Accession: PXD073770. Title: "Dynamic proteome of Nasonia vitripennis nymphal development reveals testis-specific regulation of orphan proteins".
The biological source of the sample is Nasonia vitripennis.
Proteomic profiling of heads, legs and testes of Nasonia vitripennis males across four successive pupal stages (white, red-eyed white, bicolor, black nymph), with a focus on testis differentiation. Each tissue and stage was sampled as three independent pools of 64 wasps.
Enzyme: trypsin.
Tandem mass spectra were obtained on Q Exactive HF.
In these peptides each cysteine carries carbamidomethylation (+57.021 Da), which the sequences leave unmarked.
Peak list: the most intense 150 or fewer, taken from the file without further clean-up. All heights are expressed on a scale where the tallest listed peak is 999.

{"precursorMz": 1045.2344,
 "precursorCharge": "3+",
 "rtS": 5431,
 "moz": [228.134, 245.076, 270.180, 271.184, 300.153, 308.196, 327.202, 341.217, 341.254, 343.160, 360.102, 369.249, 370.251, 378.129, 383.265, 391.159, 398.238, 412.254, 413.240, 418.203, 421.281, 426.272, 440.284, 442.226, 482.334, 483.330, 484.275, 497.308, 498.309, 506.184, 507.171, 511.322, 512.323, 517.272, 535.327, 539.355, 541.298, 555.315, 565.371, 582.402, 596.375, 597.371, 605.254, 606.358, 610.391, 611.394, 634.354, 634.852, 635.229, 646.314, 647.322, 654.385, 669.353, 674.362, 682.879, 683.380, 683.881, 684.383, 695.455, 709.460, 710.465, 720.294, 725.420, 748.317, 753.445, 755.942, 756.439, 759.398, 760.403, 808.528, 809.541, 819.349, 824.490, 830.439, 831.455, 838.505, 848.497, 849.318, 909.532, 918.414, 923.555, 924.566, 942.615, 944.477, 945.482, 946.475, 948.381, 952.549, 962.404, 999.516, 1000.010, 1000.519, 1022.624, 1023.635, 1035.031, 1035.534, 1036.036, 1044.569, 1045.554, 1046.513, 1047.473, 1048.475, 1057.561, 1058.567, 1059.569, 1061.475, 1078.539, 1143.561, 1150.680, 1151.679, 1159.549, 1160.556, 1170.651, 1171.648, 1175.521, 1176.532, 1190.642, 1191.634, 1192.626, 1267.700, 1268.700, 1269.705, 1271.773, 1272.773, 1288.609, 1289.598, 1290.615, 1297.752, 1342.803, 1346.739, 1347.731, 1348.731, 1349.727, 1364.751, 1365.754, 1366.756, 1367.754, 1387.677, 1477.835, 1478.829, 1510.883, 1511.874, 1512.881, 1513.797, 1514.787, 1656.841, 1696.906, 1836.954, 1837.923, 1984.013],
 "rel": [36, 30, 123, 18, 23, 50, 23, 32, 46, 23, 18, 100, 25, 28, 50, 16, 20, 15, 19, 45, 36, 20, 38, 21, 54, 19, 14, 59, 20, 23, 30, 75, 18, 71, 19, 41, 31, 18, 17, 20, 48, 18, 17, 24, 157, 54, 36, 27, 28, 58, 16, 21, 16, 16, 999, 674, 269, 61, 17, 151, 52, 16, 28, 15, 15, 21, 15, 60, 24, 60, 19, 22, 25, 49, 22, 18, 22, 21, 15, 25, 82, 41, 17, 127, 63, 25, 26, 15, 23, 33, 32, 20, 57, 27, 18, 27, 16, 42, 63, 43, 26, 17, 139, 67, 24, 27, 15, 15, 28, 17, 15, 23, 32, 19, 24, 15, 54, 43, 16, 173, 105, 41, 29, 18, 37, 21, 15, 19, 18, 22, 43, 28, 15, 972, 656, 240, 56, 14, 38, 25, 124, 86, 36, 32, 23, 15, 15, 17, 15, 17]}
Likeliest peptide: VVAVIGAVVDVQFDDELPPILNALEVQDR (high, 99%)
Chemical formula: C141H229N35O45
Precursor error: +3.4 ppm
Matched intensity: 77%
Bond coverage: 22 of 28
Source protein: ATP synthase subunit beta (A0A7M6UFJ1)
Residues: 54-82
Protein's organism: Nasonia vitripennis
Neutral mass: 3132.681 Da
Order taken from the database: V1-A3, D14-E16, Q27-R29
Assignments: 418.20 y3, 517.27 y4, 646.31 y5, 759.40 y6, 830.44 y7, 944.48 y8, 1057.56 y9, 1170.65 y10, 1267.70 y11, 634.35 y11^2, 1364.75 y12, 682.88 y12^2, 1477.84 y13, 1984.01 y17, 270.18 b3, 369.25 b4, 482.33 b5, 539.36 b6, 610.39 b7, 709.46 b8, 808.53 b9, 923.56 b10, 1022.62 b11, 1150.68 b12, 1297.75 b13, 1656.84 b16, 1346.74 y12-H2O, 1347.73 y12-NH3, 674.36 y12-NH3^2, 341.25 a4, 228.13 internal VQ, 245.08 internal DE, 308.20 internal LPP, 327.20 internal GAVV, 341.22 internal ILN, 343.16 internal DVQ, 360.10 internal DDE, 378.13 internal FDD, 383.27 internal VAVI, 391.16 internal QFD, 412.25 internal ILNA, 413.24 internal VVDV, 421.28 internal LPPI, 442.23 internal VDVQ, 506.18 internal QFDD, 507.17 internal FDDE, 535.33 internal PPILN, 606.36 internal PPILNA, 271.18 b3 13C, 370.25 b4 13C, 611.39 b7 13C, 634.85 y11^2 13C, 647.32 y5 13C, 683.38 y12^2 13C, 683.88 y12^2 13C2, 684.38 y12^2 13C3, 710.47 b8 13C, 760.40 y6 13C, 924.57 b10 13C, 945.48 y8 13C, 1023.64 b11 13C, 1058.57 y9 13C, 1059.57 y9 13C2, 1151.68 b12 13C, 1171.65 y10 13C, 1268.70 y11 13C, 1269.71 y11 13C2, 1348.73 y12-NH3 13C, 1349.73 y12-NH3 13C2, 1365.75 y12 13C, 1366.76 y12 13C2, 1367.75 y12 13C3, 1478.83 y13 13C